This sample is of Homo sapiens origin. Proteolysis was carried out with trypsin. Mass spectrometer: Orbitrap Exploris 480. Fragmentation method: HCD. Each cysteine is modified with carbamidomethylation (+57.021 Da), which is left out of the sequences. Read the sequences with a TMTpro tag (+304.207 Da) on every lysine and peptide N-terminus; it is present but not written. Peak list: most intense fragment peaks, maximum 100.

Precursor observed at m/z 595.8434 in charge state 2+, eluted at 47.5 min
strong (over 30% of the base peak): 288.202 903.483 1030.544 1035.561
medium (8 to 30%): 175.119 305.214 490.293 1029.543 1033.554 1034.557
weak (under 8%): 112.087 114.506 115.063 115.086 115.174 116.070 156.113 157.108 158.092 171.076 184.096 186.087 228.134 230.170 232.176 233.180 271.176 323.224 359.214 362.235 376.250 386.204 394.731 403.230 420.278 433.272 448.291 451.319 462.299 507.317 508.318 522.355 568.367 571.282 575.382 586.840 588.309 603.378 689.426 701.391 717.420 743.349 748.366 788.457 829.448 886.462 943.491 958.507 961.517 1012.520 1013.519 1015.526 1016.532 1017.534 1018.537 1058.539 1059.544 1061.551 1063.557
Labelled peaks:
175.119 y1 +R
288.202 y2 +L
403.230 y3 +D
588.309 y5 +NA
701.391 y6 +L
376.250 b1 +A
490.293 b2 +N
603.378 b3 +L
717.420 b4 +N
788.457 b5 +A
903.483 b6 +D
157.108 y1-18
158.092 y1-17
271.176 y2-17
386.204 y3-17
571.282 y5-17
886.462 b6-17
462.299 a2
575.382 a3
689.426 a4
586.840 parent-18^2
186.087 int. NA
228.134 int. NL
112.087 R-17 immonium
305.214 tag ion
Matches: {"ANLNADLR": "leaning"}